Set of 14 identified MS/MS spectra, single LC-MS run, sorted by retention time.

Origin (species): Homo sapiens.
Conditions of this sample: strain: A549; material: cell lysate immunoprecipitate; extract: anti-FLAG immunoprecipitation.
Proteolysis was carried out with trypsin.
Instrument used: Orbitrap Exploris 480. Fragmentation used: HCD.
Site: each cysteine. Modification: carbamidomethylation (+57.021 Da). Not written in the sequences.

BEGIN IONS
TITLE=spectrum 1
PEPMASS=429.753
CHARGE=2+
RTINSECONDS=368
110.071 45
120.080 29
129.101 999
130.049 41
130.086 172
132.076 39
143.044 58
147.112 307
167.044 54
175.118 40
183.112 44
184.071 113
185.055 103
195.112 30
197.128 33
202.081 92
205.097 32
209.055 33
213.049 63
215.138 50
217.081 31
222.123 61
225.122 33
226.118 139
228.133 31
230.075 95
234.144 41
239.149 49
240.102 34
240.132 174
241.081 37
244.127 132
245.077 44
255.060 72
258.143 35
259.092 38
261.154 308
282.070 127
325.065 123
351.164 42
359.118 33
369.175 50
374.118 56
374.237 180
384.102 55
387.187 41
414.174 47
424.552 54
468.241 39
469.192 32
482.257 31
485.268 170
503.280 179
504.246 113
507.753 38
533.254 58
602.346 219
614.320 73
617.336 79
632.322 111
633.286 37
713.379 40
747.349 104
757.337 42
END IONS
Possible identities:
  QKVELNK, 98%
Modified residues: none
Intensity explained: 50%
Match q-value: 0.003
Protein: Protein FAM43B (FAM43B, Q6ZT52)
Fragment annotation: 147.11 = y1, 261.15 = y2, 374.24 = y3, 503.28 = y4, 602.35 = y5, 485.27 = b4, 129.10 = y1-H2O, 130.09 = y1-NH3, 244.13 = y2-NH3, 239.15 = b2-H2O, 240.13 = b2-NH3, 468.24 = b4-NH3

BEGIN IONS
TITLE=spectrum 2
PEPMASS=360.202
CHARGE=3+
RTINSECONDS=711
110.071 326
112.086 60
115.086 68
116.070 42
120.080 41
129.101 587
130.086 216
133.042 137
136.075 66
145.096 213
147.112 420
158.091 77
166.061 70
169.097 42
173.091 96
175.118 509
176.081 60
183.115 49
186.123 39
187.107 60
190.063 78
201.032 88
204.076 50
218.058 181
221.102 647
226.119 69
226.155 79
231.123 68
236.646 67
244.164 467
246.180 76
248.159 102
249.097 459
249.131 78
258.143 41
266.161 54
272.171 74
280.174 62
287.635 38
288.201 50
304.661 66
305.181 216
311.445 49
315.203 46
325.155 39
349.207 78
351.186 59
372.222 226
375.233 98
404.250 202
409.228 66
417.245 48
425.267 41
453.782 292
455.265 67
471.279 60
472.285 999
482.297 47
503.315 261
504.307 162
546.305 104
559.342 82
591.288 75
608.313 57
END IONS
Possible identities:
  KHVQDVGAPK, 99%
Modified residues: none
Intensity explained: 30%
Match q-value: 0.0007
Protein: Zinc finger protein ZXDC (ZXDC, Q2QGD7)
Fragment annotation: 147.11 = y1, 244.16 = y2, 315.20 = y3, 372.22 = y4, 266.16 = b2, 183.12 = b3²⁺, 608.31 = b5, 304.66 = b5²⁺, 129.10 = y1-H2O, 130.09 = y1-NH3, 226.16 = y2-H2O, 249.13 = b2-NH3, 591.29 = b5-NH3, 226.12 = internal GAP, 110.07 = Imm-H

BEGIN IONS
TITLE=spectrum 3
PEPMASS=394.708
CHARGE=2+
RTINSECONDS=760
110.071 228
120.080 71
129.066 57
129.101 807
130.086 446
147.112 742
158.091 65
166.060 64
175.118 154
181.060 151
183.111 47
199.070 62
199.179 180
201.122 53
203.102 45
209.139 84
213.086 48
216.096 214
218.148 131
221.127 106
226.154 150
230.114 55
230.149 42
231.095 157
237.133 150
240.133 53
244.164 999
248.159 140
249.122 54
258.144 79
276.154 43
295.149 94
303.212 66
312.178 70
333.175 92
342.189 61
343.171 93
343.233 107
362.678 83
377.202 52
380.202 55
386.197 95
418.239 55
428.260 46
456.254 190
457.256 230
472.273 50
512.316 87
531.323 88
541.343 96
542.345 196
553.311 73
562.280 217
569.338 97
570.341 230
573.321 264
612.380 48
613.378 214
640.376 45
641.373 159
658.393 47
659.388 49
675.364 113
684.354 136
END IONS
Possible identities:
  SQTEVPK, 99%
Modified residues: none
Intensity explained: 45%
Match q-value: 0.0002
Protein: Proliferation marker protein Ki-67 (MKI67, P46013)
Fragment annotation: 147.11 = y1, 244.16 = y2, 343.23 = y3, 472.27 = y4, 573.32 = y5, 216.10 = b2, 129.10 = y1-H2O, 130.09 = y1-NH3, 226.15 = y2-H2O, 684.35 = y6-NH3, 342.19 = y6-H2O²⁺, 199.07 = b2-NH3, 386.20 = precursor-NH3²⁺

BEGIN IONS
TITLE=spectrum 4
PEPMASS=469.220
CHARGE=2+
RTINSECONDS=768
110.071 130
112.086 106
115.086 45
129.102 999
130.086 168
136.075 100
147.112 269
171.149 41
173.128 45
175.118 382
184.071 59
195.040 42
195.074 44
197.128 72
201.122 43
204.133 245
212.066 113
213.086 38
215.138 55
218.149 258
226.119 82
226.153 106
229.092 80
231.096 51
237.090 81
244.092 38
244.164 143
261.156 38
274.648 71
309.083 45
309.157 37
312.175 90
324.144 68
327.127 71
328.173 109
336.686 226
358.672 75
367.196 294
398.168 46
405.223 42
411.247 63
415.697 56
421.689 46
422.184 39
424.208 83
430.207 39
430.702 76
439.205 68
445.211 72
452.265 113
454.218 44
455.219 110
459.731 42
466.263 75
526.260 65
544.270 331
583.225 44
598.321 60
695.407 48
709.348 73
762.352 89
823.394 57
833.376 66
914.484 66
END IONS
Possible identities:
  NNNEVYGK, 99%
Modified residues: none
Intensity explained: 36%
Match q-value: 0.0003
Protein: Adhesion G-protein coupled receptor G6 (ADGRG6, Q86SQ4)
Fragment annotation: 147.11 = y1, 204.13 = y2, 367.20 = y3, 466.26 = y4, 709.35 = y6, 823.39 = y7, 229.09 = b2, 129.10 = y1-H2O, 130.09 = y1-NH3, 212.07 = b2-NH3, 136.08 = Imm-Y

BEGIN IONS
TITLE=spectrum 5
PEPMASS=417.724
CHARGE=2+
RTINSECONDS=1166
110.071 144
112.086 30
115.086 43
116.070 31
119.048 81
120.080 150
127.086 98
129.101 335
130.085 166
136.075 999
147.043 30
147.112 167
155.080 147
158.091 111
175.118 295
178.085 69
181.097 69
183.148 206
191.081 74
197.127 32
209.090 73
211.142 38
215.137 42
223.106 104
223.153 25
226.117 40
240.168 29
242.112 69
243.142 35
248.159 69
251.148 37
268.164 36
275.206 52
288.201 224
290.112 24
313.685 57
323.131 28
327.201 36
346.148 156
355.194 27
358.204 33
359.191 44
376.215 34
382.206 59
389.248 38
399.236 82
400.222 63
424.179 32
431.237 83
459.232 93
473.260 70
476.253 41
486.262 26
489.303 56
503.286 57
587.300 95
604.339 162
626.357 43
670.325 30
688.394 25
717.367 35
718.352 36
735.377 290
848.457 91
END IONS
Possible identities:
  (-17.03)-QPHLQTK, 99%
Modified residues: cyclisation to pyroglutamate on the N-terminus
Intensity explained: 28%
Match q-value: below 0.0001
Protein: Nucleolar and spindle-associated protein 1 (NUSAP1, Q9BXS6)
Fragment annotation: 147.11 = y1, 248.16 = y2, 376.22 = y3, 489.30 = y4, 626.36 = y5, 313.69 = y5²⁺, 209.09 = b2, 346.15 = b3, 459.23 = b4, 129.10 = y1-H2O, 130.09 = y1-NH3, 358.20 = y3-H2O, 359.19 = y3-NH3, 191.08 = b2-H2O, 670.33 = b6-H2O, 181.10 = a2, 431.24 = a4, 110.07 = Imm-H
Likely co-fragmented peptide: YSGPIMTNNKK [z=3] - 275.21 = y2, 389.25 = y3, 604.34 = y5, 735.38 = y6, 848.46 = y7

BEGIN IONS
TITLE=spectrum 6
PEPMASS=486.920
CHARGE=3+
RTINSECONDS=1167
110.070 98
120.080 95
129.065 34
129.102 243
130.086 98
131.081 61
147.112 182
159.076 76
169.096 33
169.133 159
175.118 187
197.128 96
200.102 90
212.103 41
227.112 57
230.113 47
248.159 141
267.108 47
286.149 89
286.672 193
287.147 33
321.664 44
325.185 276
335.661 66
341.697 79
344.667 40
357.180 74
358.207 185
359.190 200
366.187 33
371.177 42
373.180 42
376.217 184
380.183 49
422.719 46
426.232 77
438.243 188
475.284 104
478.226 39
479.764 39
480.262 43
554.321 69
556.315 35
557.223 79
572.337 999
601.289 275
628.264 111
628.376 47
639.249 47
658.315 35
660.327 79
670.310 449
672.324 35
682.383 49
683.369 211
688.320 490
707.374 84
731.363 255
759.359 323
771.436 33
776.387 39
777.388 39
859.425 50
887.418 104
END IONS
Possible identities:
  SREDLSAQPVQTK, 99%
Modified residues: none
Intensity explained: 80%
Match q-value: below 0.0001
Protein: Tight junction protein 1 (TJP1, Q07157)
Fragment annotation: 147.11 = y1, 248.16 = y2, 376.22 = y3, 475.28 = y4, 572.34 = y5, 286.67 = y5²⁺, 771.44 = y7, 373.18 = b3, 601.29 = b5, 688.32 = b6, 344.67 = b6²⁺, 759.36 = b7, 380.18 = b7²⁺, 887.42 = b8, 129.10 = y1-H2O, 130.09 = y1-NH3, 358.21 = y3-H2O, 359.19 = y3-NH3, 554.32 = y5-H2O, 682.38 = y6-H2O, 683.37 = y6-NH3, 341.70 = y6-H2O²⁺, 227.11 = b2-NH3, 670.31 = b6-H2O, 335.66 = b6-H2O²⁺, 371.18 = b7-H2O²⁺, 660.33 = a6, 731.36 = a7, 859.43 = a8, 131.08 = internal SA-CO, 159.08 = internal SA, 169.13 = internal PV-CO, 197.13 = internal PV, 200.10 = internal AQ, 212.10 = internal QT-H2O, 230.11 = internal QT, 286.15 = internal RE, 325.19 = internal QPV, 426.23 = internal PVQT

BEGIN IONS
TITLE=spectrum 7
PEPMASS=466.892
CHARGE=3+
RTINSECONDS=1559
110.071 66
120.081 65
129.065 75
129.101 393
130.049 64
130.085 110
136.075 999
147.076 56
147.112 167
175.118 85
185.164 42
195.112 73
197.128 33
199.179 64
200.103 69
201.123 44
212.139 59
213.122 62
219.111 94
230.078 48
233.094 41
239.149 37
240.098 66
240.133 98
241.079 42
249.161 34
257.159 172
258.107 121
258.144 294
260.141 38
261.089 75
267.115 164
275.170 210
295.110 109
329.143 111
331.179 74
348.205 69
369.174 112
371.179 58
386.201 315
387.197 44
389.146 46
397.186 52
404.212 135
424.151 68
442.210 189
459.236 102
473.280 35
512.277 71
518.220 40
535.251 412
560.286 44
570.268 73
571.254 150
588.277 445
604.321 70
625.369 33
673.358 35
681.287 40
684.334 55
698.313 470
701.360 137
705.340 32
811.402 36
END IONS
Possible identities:
  KMAQELYMEQK, 99%
Modified residues: none
Intensity explained: 77%
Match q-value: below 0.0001
Protein: Eukaryotic translation initiation factor 3 subunit B (EIF3B, P55884)
Fragment annotation: 147.11 = y1, 275.17 = y2, 404.21 = y3, 535.25 = y4, 698.31 = y5, 811.40 = y6, 570.27 = y9²⁺, 260.14 = b2, 331.18 = b3, 459.24 = b4, 588.28 = b5, 701.36 = b6, 129.10 = y1-H2O, 130.09 = y1-NH3, 257.16 = y2-H2O, 258.14 = y2-NH3, 386.20 = y3-H2O, 518.22 = y4-NH3, 681.29 = y5-NH3, 442.21 = b4-NH3, 571.25 = b5-NH3, 684.33 = b6-NH3, 560.29 = a5, 200.10 = internal AQ, 233.09 = internal ME-CO, 240.10 = internal QE-H2O, 258.11 = internal QE, 261.09 = internal ME, 267.12 = internal YM-CO, 295.11 = internal YM, 329.14 = internal AQE, 389.15 = internal MEQ, 424.15 = internal YME, 136.08 = Imm-Y

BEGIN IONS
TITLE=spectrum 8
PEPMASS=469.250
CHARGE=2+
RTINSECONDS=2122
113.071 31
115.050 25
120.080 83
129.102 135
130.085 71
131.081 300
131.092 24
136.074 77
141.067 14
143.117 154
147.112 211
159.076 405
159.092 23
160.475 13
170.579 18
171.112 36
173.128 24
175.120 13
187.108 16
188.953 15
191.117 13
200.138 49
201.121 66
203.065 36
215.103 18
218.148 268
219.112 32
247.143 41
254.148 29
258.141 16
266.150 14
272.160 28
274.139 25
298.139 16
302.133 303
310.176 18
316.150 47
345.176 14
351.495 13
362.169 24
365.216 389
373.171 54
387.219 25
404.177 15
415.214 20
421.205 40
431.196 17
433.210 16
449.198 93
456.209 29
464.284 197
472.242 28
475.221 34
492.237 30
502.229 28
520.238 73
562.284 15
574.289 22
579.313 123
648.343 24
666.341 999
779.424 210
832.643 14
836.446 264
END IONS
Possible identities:
  TGISDVFAK, 99%
Modified residues: none
Intensity explained: 87%
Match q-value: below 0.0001
Protein: Nucleolin (NCL, P19338)
Fragment annotation: 147.11 = y1, 218.15 = y2, 365.22 = y3, 464.28 = y4, 579.31 = y5, 666.34 = y6, 779.42 = y7, 836.45 = y8, 159.08 = b2, 272.16 = b3, 129.10 = y1-H2O, 130.09 = y1-NH3, 200.14 = y2-H2O, 201.12 = y2-NH3, 562.28 = y5-NH3, 141.07 = b2-H2O, 254.15 = b3-H2O, 456.21 = b5-H2O, 131.08 = a2, 143.12 = internal GI-CO, 171.11 = internal GI, 187.11 = internal DV-CO, 191.12 = internal FA-CO, 203.07 = internal SD, 215.10 = internal DV, 219.11 = internal FA, 247.14 = internal VF, 258.14 = internal GIS, 298.14 = internal ISD-H2O, 302.13 = internal SDV, 316.15 = internal ISD, 362.17 = internal DVF, 373.17 = internal GISD, 415.21 = internal ISDV, 449.20 = internal SDVF, 120.08 = Imm-F

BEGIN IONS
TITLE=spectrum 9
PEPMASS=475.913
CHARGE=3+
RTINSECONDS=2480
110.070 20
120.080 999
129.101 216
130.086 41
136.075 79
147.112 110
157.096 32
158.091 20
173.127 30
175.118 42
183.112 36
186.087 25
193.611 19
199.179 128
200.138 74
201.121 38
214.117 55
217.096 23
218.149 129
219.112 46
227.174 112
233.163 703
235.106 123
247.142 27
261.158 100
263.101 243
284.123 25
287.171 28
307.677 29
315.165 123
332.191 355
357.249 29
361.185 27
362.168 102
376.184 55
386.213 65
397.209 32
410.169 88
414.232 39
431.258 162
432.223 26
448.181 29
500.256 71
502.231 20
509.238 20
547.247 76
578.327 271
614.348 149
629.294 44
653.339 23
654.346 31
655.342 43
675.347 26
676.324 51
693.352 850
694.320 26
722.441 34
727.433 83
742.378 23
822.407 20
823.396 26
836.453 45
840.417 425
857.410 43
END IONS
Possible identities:
  GVEGLIDIENPNR, 90%
Modified residues: none
Intensity explained: 8%
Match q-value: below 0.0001
Protein: 28 kDa heat- and acid-stable phosphoprotein (PDAP1, Q13442)
Fragment annotation: 175.12 = y1, 386.21 = y3, 193.61 = y3²⁺, 500.26 = y4, 629.29 = y5, 742.38 = y6, 857.41 = y7, 157.10 = b2, 158.09 = y1-NH3, 129.10 = a2

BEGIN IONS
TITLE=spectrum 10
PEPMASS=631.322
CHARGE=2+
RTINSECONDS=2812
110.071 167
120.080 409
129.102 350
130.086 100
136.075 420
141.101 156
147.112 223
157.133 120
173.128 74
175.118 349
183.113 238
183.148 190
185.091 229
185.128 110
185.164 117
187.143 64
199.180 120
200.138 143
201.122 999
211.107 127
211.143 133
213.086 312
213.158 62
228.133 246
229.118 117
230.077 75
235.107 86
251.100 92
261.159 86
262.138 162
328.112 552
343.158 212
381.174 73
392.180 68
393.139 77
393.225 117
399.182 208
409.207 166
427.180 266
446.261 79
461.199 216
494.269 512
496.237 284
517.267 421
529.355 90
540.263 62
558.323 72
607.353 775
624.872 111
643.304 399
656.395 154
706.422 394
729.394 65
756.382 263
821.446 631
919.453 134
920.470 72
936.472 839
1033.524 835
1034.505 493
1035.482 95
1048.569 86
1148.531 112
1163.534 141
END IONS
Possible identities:
  DLPDDVITFAR, 99%
Modified residues: none
Intensity explained: 57%
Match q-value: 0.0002
Protein: Semaphorin-3A (SEMA3A, Q14563)
Fragment annotation: 175.12 = y1, 393.23 = y3, 494.27 = y4, 607.35 = y5, 706.42 = y6, 821.45 = y7, 936.47 = y8, 1033.52 = y9, 517.27 = y9²⁺, 229.12 = b2, 919.45 = y8-NH3, 211.11 = b2-H2O, 201.12 = a2, 183.15 = internal LP-CO, 185.09 = internal PD-CO, 185.16 = internal VI-CO, 211.14 = internal LP, 213.09 = internal PD, 213.16 = internal VI, 328.11 = internal PDD, 427.18 = internal PDDV, 540.26 = internal PDDVI, 120.08 = Imm-F
Likely co-fragmented peptide: LNDYIFSFDK [z=2] - 147.11 = y1, 228.13 = b2, 262.14 = y2, 343.16 = b3, 409.21 = y3, 496.24 = y4, 643.30 = y5

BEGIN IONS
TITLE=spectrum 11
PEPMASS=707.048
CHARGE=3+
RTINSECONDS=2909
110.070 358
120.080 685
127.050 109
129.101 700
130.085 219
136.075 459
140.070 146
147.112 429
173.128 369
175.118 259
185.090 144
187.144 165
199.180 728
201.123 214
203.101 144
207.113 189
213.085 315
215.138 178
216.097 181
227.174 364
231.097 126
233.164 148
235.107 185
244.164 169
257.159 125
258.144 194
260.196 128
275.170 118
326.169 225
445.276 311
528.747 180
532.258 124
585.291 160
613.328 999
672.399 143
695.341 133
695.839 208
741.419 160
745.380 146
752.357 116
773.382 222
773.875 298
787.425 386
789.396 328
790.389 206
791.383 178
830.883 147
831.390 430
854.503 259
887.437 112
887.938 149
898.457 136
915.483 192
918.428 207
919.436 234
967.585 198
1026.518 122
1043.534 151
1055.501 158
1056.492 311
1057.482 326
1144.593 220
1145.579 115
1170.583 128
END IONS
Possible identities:
  LLSFSQSVLTQQDNLGLQK, 99%
Modified residues: none
Intensity explained: 34%
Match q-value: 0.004
Protein: Centrosomal protein of 295 kDa (CEP295, Q9C0D2)
Fragment annotation: 147.11 = y1, 275.17 = y2, 445.28 = y4, 672.40 = y6, 787.43 = y7, 915.48 = y8, 1043.53 = y9, 1144.59 = y10, 227.17 = b2, 129.10 = y1-H2O, 130.09 = y1-NH3, 257.16 = y2-H2O, 258.14 = y2-NH3, 898.46 = y8-NH3, 1026.52 = y9-NH3, 745.38 = b7-H2O, 199.18 = a2, 120.08 = Imm-F

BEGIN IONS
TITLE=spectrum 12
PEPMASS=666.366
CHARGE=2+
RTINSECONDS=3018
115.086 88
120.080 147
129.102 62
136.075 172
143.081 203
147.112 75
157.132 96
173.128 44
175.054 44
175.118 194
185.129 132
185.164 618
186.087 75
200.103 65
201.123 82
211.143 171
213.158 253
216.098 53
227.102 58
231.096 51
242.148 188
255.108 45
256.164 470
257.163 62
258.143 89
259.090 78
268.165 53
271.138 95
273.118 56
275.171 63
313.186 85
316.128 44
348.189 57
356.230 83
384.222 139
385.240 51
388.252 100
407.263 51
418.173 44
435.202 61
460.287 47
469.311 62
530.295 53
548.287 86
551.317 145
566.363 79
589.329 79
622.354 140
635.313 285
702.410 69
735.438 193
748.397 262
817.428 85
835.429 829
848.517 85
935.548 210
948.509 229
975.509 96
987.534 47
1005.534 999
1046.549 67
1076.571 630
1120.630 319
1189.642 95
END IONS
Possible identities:
  AALAGLSLSLMER, 99%
Modified residues: none
Intensity explained: 54%
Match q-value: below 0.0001
Protein: DNA-binding protein SMUBP-2 (IGHMBP2, P38935)
Fragment annotation: 175.12 = y1, 435.20 = y3, 548.29 = y4, 635.31 = y5, 748.40 = y6, 835.43 = y7, 948.51 = y8, 1005.53 = y9, 1076.57 = y10, 143.08 = b2, 256.16 = b3, 384.22 = b5, 418.17 = y3-NH3, 115.09 = a2, 356.23 = a5, 157.13 = internal AL-CO, 173.13 = internal LS-CO, 185.13 = internal AL, 201.12 = internal LS, 242.15 = internal LAG, 258.14 = internal GLS, 313.19 = internal ALAG
Likely co-fragmented peptide: LVGQSIIAYLQK [z=2] - 147.11 = y1, 213.16 = b2, 275.17 = y2, 388.25 = y3, 551.32 = y4, 622.35 = y5, 735.44 = y6, 848.52 = y7, 935.55 = y8, 1120.63 = y10

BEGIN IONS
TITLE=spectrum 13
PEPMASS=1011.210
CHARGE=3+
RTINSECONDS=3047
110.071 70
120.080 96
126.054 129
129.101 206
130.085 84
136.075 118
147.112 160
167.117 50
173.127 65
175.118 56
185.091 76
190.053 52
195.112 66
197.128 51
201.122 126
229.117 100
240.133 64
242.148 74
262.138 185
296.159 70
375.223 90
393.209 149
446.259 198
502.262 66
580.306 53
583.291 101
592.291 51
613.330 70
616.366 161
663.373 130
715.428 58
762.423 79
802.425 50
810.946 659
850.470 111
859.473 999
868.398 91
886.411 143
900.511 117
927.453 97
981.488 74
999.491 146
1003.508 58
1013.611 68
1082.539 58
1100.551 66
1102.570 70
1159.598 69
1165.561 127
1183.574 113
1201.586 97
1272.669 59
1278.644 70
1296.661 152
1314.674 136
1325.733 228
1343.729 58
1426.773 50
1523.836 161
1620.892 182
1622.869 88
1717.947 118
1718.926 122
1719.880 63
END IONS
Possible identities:
  EKQEEELLTTLPPPTPSQINAVGIAIDK, 99%
Modified residues: none
Intensity explained: 76%
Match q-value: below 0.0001
Protein: Terminal uridylyltransferase 7 (TUT7, Q5VYS8)
Fragment annotation: 147.11 = y1, 262.14 = y2, 375.22 = y3, 446.26 = y4, 616.37 = y6, 715.43 = y7, 900.51 = y9, 1325.73 = y13, 663.37 = y13²⁺, 1426.77 = y14, 1523.84 = y15, 762.42 = y15²⁺, 1620.89 = y16, 810.95 = y16²⁺, 1717.95 = y17, 859.47 = y17²⁺, 886.41 = b7, 999.49 = b8, 1100.55 = b9, 1201.59 = b10, 1314.67 = b11, 129.10 = y1-H2O, 130.09 = y1-NH3, 802.43 = y16-NH3²⁺, 850.47 = y17-H2O²⁺, 240.13 = b2-H2O, 185.09 = b3-NH3²⁺, 868.40 = b7-H2O, 981.49 = b8-H2O, 1082.54 = b9-H2O, 1183.57 = b10-H2O, 592.29 = b10-H2O²⁺, 1296.66 = b11-H2O, 167.12 = internal PP-CO, 195.11 = internal PP, 201.12 = internal ID-CO, 229.12 = internal ID, 242.15 = internal QI, 296.16 = internal PPT, 393.21 = internal PPPT

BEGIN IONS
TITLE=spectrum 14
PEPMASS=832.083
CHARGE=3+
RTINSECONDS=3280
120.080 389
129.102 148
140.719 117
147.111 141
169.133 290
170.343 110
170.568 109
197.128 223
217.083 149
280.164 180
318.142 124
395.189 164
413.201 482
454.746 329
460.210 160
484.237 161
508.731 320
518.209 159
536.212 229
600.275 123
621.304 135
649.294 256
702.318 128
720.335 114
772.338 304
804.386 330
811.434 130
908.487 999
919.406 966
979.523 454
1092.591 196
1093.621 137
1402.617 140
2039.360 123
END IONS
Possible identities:
  DPHGFFAFPVTDAIAPGYSMIIK, 90%
Modified residues: none
Intensity explained: 73%
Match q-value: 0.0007
Protein: Bromodomain-containing protein 9 (BRD9, Q9H8M2)
Fragment annotation: 147.11 = y1, 811.43 = y7, 908.49 = y8, 454.75 = y8²⁺, 979.52 = y9, 772.34 = b7, 919.41 = b8, 460.21 = b8²⁺, 508.73 = b9²⁺, 129.10 = y1-H2O, 169.13 = internal PV-CO, 197.13 = internal PV, 217.08 = internal TD, 318.14 = internal PGY, 413.20 = internal PVTD, 484.24 = internal PVTDA, 536.21 = internal PGYSM, 649.29 = internal PGYSMI, 120.08 = Imm-F